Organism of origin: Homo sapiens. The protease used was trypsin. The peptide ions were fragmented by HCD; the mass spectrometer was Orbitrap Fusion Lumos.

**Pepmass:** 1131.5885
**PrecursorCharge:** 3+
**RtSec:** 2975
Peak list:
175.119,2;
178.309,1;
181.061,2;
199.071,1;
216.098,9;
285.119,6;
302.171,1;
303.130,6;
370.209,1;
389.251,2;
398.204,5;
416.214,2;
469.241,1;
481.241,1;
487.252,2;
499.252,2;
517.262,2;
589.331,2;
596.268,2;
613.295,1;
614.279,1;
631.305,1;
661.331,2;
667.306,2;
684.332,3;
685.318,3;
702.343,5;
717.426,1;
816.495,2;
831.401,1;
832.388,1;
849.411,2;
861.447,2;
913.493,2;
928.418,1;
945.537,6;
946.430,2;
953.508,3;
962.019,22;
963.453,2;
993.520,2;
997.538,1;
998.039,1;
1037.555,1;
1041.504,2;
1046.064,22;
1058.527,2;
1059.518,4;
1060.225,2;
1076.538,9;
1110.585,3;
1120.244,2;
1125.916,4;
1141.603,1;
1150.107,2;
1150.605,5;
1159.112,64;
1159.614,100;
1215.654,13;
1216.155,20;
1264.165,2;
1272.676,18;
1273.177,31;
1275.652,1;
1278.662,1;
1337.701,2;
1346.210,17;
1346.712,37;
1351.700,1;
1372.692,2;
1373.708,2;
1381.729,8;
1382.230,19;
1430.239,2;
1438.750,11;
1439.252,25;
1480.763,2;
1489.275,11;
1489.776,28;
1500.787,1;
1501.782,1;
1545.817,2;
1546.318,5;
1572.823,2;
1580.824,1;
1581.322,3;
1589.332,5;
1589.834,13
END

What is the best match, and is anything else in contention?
{"SQSLTNAFNLPEPAPPRPSLSQDEVKAETIR": "99%"}

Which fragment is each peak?
| m/z | ion |
|---|---|
| 175.119 | y1+ |
| 199.071 | b2-NH3+ |
| 216.098 | b2+ |
| 285.119 | b3-H2O+ |
| 302.171 | internal-SLT |
| 303.130 | b3+ |
| 389.251 | y3+ |
| 398.204 | b4-H2O+ |
| 416.214 | b4+ |
| 499.252 | b5-H2O+ |
| 517.262 | b5+ |
| 589.331 | y5+ |
| 613.295 | b6-H2O+ |
| 614.279 | b6-NH3+ |
| 631.305 | b6+ |
| 684.332 | b7-H2O+ |
| 685.318 | b7-NH3+ |
| 702.343 | b7+ |
| 717.426 | y6+ |
| 816.495 | y7+ |
| 831.401 | b8-H2O+ |
| 832.388 | b8-NH3+ |
| 849.411 | b8+ |
| 913.493 | y16++ |
| 945.537 | y8+ |
| 946.430 | b9-NH3+ |
| 953.508 | y17-NH3++ |
| 962.019 | y17++ |
| 963.453 | b9+ |
| 997.538 | y18++ |
| 998.039 | y18++ iso1 |
| 1037.555 | y19-NH3++ |
| 1046.064 | y19++ |
| 1058.527 | b10-H2O+ |
| 1059.518 | b10-NH3+ |
| 1076.538 | b10+ |
| 1110.585 | y20++ |
| 1125.916 | precursor-NH3+++ |
| 1150.107 | y21-H2O++ |
| 1150.605 | y21-NH3++ |
| 1159.112 | y21++ |
| 1159.614 | y21++ iso1 |
| 1215.654 | y22++ |
| 1216.155 | y22++ iso1 |
| 1264.165 | y23-NH3++ |
| 1272.676 | y23++ |
| 1273.177 | y23++ iso1 |
| 1275.652 | y11+ |
| 1337.701 | y24-NH3++ |
| 1346.210 | y24++ |
| 1346.712 | y24++ iso1 |
| 1381.729 | y25++ |
| 1382.230 | y25++ iso1 |
| 1430.239 | y26-NH3++ |
| 1438.750 | y26++ |
| 1439.252 | y26++ iso1 |
| 1480.763 | y27-NH3++ |
| 1489.275 | y27++ |
| 1489.776 | y27++ iso1 |
| 1545.817 | y28++ |
| 1546.318 | y28++ iso1 |
| 1572.823 | y14+ |
| 1580.824 | y29-NH3++ |
| 1581.322 | y29-NH3++ iso1 |
| 1589.332 | y29++ |
| 1589.834 | y29++ iso1 |

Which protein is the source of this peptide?
Synapsin-1 (SYN1, P17600), residues 663 to 693.

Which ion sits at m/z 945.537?
The ion observed at m/z 945.537 is y8+. It represents the last 8 residues (EVKAETIR), charge 1+.

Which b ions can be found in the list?
b2, b3, b4, b5, b6, b7, b8, b9 and b10.

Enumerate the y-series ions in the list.
y1, y3, y5, y6, y7, y8, y11, y14, y16, y17, y18, y19, y20, y21, y22, y23, y24, y25, y26, y27, y28 and y29.